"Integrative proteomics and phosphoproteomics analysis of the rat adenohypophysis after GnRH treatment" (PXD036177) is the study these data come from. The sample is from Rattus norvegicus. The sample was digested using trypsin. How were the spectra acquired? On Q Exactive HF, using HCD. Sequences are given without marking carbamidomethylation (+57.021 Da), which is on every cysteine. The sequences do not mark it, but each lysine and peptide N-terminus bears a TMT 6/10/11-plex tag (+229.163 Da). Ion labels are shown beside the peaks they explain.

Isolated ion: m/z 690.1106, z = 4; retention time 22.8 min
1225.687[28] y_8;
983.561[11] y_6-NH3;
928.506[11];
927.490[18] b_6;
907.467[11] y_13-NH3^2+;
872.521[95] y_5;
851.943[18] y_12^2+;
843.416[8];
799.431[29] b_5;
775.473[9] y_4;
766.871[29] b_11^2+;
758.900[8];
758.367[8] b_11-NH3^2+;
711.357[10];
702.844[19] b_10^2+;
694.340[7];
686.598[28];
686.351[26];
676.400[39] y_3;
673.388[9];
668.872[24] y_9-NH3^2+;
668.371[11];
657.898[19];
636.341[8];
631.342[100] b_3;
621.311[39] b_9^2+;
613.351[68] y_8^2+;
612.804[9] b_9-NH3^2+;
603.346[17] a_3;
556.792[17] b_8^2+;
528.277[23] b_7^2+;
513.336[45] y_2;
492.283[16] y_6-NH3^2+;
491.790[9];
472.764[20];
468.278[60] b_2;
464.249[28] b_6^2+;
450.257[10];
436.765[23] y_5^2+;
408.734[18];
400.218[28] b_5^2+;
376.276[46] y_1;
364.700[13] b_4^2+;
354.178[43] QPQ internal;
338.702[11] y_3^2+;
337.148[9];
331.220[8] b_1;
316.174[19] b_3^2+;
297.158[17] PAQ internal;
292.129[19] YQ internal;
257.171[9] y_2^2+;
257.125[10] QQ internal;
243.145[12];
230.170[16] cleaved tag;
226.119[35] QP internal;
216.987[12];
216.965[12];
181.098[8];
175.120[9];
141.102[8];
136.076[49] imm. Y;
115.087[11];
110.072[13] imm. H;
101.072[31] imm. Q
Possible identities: {"THYPAQQGEYQPQQPVYHK": "very high"}
Error: +2.0 ppm
Matched intensity: 80%
Bond coverage: 16 of 18
Source protein: BAG family molecular chaperone regulator 3 (Bag3, A6IA08)
Taxon: Rattus norvegicus
Order taken from the database: P12-Q14